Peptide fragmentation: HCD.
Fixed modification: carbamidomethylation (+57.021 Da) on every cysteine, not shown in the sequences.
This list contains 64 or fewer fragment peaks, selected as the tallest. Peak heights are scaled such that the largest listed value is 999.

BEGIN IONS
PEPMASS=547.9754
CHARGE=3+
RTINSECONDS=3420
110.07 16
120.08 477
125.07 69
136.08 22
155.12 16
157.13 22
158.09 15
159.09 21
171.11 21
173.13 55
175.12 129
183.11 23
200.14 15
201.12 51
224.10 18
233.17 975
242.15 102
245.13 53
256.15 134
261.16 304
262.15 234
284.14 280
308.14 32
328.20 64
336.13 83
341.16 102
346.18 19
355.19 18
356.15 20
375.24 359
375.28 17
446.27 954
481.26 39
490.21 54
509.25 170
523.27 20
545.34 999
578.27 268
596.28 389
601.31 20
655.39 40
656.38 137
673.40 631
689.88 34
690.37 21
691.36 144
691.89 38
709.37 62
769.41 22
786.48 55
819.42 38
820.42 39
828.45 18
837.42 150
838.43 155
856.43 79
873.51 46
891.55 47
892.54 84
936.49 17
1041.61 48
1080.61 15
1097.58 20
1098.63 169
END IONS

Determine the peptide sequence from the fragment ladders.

The precursor's neutral mass is 1640.904 Da, given m/z 547.9754 and charge 3+.

y ladder (C-terminus first), start = water + proton (19.018):
y1 175.12: +156.10 = R
y2 262.15: +87.03 = S
y3 375.24: +113.09 = L/I
y4 446.27: +71.03 = A
y5 545.34: +99.07 = V
y6 673.40: +128.06 = Q
y7 786.48: +113.08 = L/I
y8 873.51: +87.03 = S
y10 1041.61: +168.10 = a gap that fits A + P (order open)
y11 1098.63: +57.02 = G
MH+ exceeds the last y ion by 543.28, corresponding to unidentified residues

With a proton (1.007) as the starting point, the b ladder from the N-terminus reads:
b2 261.16: +260.15 = a gap that fits F + L/I (order open)
b ion 601.31: +340.15 = unidentified residues
b ion 769.41: +168.10 = a gap that fits A + P (order open)
b ion 856.43: +87.02 = S
b ion 1097.58: +241.15 = a gap that fits L/I + Q (order open)

b 261.16 plus y 1098.63 differs from the neutral mass plus two protons by 283.13 = a gap that fits P + W (order open)

Combined: [260.15 Da][283.13 Da]G[168.10 Da]SLQVALSR. These steps give only the mass of each gap. I and L are not distinguished.

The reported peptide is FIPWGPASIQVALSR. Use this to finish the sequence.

260.15: FI, 260.152 by calculation
283.13: PW, 283.132 by calculation
168.10: PA, 168.090 by calculation
Peptide mass: 1640.904 Da (calculated).

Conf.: 99%
Assigned peaks: {"Imm-F": 120.08, "y1-NH3": 158.09, "Imm-W": 159.09, "internal VA": 171.11, "internal SI-CO": 173.13, "y1": 175.12, "internal SI-H2O": 183.11, "internal SI": 201.12, "a2": 233.17, "internal IQ": 242.15, "y2-NH3": 245.13, "internal PW-CO": 256.15, "b2": 261.16, "y2": 262.15, "internal PW": 284.14, "y6-H2O 2+": 328.20, "internal PWG": 341.16, "y3": 375.24, "y4": 446.27, "internal PWGPA": 509.25, "y5": 545.34, "internal PWGPAS": 596.28, "b5": 601.31, "y6-H2O": 655.39, "y6-NH3": 656.38, "y6": 673.40, "b7": 769.41, "y7": 786.48, "a8": 828.45, "b8-H2O": 838.43, "b8": 856.43, "y8": 873.51, "y10": 1041.61, "y11-H2O": 1080.61, "b10": 1097.58, "y11": 1098.63}